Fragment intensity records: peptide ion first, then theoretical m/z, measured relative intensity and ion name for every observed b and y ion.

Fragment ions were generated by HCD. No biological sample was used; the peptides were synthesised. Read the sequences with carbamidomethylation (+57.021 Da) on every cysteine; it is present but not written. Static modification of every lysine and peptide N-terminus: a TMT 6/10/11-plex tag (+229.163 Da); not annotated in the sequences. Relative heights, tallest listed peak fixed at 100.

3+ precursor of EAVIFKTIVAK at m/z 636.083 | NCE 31
359.213 29 b1+
376.276 22 y1+
430.250 25 b2+
447.313 42 y2+
529.318 28 b3+
546.381 69 y3+
559.389 13 y6++
573.868 52 b6++
624.392 50 b7++
632.923 35 y7++
642.402 19 b4+
659.465 27 y4+
680.934 100 b8++
689.465 37 y8++
730.468 58 b9++
739.000 28 y9++
760.513 34 y5+
765.987 26 b10++
774.518 51 y10++
789.471 9 b5+

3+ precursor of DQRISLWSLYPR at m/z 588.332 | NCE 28
175.119 5 y1+
272.172 4 y2+
315.182 10 b3++
345.197 100 b1+
371.724 2 b4++
411.219 1 y6++
415.240 2 b5++
435.235 3 y3+
471.782 3 b6++
548.319 3 y4+
564.822 3 b7++
608.338 5 b8++
635.351 7 y5+
645.870 1 y10++
664.880 9 b9++
709.899 94 y11++
746.411 11 b10++
794.938 1 b11++
821.430 5 y6+
934.515 1 y7+
1021.547 2 y8+
1134.631 1 y9+

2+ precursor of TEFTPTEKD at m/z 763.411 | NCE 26
331.218 18 b1+
460.260 31 b2+
491.303 27 y2+
607.329 31 b3+
620.345 7 y3+
696.892 100 b8++
708.377 64 b4+
721.393 3 y4+
818.446 88 y5+
906.477 5 b6+
919.493 33 y6+
1035.520 30 b7+
1066.562 39 y7+
1195.604 25 y8+

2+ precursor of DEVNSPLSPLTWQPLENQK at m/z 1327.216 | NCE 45
345.197 73 b1+
376.276 27 y1+
474.240 100 b2+
504.334 13 y2+
573.308 39 b3+
618.377 19 y3+
687.351 48 b4+
747.420 13 y4+
774.383 31 b5+
860.504 3 y5+
871.436 5 b6+
940.528 4 y14++
957.557 23 y6+
984.520 9 b7+
1071.552 8 b8+

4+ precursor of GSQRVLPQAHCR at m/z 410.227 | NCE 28
175.119 11 y1+
236.608 25 y3++
272.126 6 y4++
287.192 1 b1+
329.695 21 b4++
335.150 33 y2+
336.156 4 y5++
374.224 3 b2+
379.230 33 b5++
384.682 12 y6++
435.772 100 b6++
441.224 3 y7++
472.209 38 y3+
484.298 6 b7++
502.282 2 b3+
543.246 32 y4+
548.327 45 b8++
583.846 16 b9++
652.375 1 b10++
671.304 6 y5+
768.357 5 y6+

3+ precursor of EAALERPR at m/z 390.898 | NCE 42
175.119 100 y1+
272.172 53 y2+
359.213 73 b1+
406.741 23 y7++
428.273 8 y3+
430.250 98 b2+
501.287 73 b3+
557.315 7 y4+
614.371 10 b4+
812.474 10 y7+

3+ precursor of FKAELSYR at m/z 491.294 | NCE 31
175.119 69 y1+
338.182 6 y2+
367.752 10 b2++
377.239 5 b1+
403.270 6 b3++
425.214 4 y3+
467.792 77 b4++
524.334 55 b5++
538.298 27 y4+
548.322 22 y7++
567.850 100 b6++
649.381 48 b7++
667.341 8 y5+
738.378 13 y6+

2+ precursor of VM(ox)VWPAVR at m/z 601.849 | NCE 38
175.119 100 y1+
274.187 4 y2+
329.239 40 b1+
345.224 1 y3+
442.277 19 y4+
476.274 9 b2+
575.342 19 b3+
628.357 13 y5+
727.425 10 y6+
761.422 14 b4+
874.460 3 y7+
929.512 5 b6+
1028.580 3 b7+

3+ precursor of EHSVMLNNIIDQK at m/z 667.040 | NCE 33
248.639 1 b2++
292.156 10 b3++
341.690 44 b4++
359.213 3 b1+
366.726 1 y4++
376.276 28 y1+
407.210 63 b5++
463.752 28 b6++
496.272 9 b2+
504.334 64 y2+
520.773 68 b7++
577.795 98 b8++
583.304 15 b3+
619.361 90 y3+
634.337 28 b9++
682.372 33 b4+
732.445 100 y4+
812.422 1 b12++
813.413 25 b5+
845.529 9 y5+
926.497 12 b6+
959.572 5 y6+
1040.540 5 b7+
1073.615 3 y7+
1154.583 5 b8+
1267.667 1 b9+

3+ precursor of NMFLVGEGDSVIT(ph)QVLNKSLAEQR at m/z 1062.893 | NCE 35
175.119 32 y1+
303.178 63 y2+
344.213 43 b1+
432.220 8 y3+
475.254 41 b2+
503.257 22 y4+
530.819 7 y7++
587.841 11 y8++
616.341 11 y5+
622.322 57 b3+
644.383 42 y9++
693.917 32 y10++
703.373 27 y6+
735.406 83 b4+
757.946 80 y11++
834.474 100 b5+
891.496 21 b6+
998.045 28 y15++
1020.539 37 b7+
1174.674 13 y8+
1192.587 40 b9+
1279.619 18 b10+
1287.758 19 y9+
1378.687 20 b11+

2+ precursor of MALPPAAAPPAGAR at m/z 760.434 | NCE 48
175.119 17 y1+
246.156 2 y2+
303.178 3 y3+
361.211 100 b1+
374.215 2 y4+
432.248 84 b2+
471.267 6 y5+
545.332 28 b3+
568.320 23 y6+
639.357 5 y7+
642.385 1 b4+
710.394 5 y8+
781.432 4 y9+
810.474 1 b6+
878.484 8 y10+
975.537 12 y11+
1088.621 1 y12+